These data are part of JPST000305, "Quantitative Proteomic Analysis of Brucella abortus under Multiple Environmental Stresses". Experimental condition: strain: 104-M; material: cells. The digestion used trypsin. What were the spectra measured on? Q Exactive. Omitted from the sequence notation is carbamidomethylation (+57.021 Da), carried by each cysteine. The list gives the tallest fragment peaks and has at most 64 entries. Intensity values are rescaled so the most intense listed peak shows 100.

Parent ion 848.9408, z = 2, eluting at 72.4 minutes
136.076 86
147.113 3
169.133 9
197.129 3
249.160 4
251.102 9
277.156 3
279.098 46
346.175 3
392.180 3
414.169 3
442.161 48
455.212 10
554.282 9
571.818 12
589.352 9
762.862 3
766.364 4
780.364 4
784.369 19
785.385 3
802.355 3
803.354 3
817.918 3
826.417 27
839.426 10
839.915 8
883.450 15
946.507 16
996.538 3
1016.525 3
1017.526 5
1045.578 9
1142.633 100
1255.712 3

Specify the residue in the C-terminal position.
K (lysine).

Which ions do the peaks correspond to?
m/z 147.113: y1 +K
m/z 589.352: y5
m/z 946.507: y8 +EEV
m/z 1045.578: y9 +V
m/z 1142.633: y10 +P
m/z 571.818: y10^2
m/z 1255.712: y11 +L
m/z 279.098: b2 +YD
m/z 442.161: b3 +Y
m/z 251.102: a2
m/z 414.169: a3
m/z 169.133: internal-PV-CO
m/z 197.129: internal-PV
m/z 249.160: internal-YL-CO
m/z 277.156: internal-YL
m/z 392.180: internal-DYL
m/z 455.212: internal-PVEE
m/z 554.282: internal-PVEEV
m/z 136.076: imm. Y

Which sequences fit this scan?
YDYLPVEEVTEVLK
How sure: 99%